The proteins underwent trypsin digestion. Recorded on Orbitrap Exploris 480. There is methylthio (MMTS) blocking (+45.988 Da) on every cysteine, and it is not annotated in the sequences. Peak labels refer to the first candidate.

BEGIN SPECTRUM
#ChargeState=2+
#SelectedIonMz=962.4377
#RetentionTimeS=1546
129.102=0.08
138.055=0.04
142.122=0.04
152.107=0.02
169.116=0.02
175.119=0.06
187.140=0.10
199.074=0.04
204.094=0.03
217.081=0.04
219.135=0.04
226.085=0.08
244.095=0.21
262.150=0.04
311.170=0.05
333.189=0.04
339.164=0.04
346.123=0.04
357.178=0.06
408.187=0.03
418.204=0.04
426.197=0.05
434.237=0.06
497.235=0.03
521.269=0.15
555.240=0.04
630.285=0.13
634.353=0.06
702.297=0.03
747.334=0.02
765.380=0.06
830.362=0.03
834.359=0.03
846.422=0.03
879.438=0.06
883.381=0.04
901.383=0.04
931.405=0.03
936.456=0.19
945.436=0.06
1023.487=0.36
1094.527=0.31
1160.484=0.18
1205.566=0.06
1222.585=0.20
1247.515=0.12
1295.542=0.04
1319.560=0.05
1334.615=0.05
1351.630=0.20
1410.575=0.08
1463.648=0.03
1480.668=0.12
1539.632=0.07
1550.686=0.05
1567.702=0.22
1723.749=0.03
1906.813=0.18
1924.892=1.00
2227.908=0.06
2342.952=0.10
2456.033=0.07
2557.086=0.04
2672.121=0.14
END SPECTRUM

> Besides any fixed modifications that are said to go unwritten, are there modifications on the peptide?
The answer is no.

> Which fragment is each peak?
y10 1023.49; y11 1094.53; y15 1567.70; b2 244.10; y12 1222.59; y13 1351.63; y9 936.46; y5 521.27; y14 1480.67; b2-H2O 226.09; y6 634.35; y4 434.24; y8 879.44; y12-NH3 1205.57; y1 175.12; b3 357.18; b4-H2O 426.20; y13-NH3 1334.62; y15-NH3 1550.69; int. SE 217.08; int. SEE 346.12; b3-H2O 339.16; b8-H2O 883.38; y2 262.15; b8 901.38; b5-H2O 555.24; y3 333.19; b6 702.30; y14-NH3 1463.65; b7 830.36

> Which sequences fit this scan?
#1 ENISEEQASGNMLSTASR (very strong, 99%)

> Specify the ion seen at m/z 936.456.
mz=936.456; ion=y9; description=the last 9 residues (GNMLSTASR), charge 1+

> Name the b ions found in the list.
b2, b3, b6, b7 and b8.

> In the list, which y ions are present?
y1, y2, y3, y4, y5, y6, y8, y9, y10, y11, y12, y13, y14 and y15.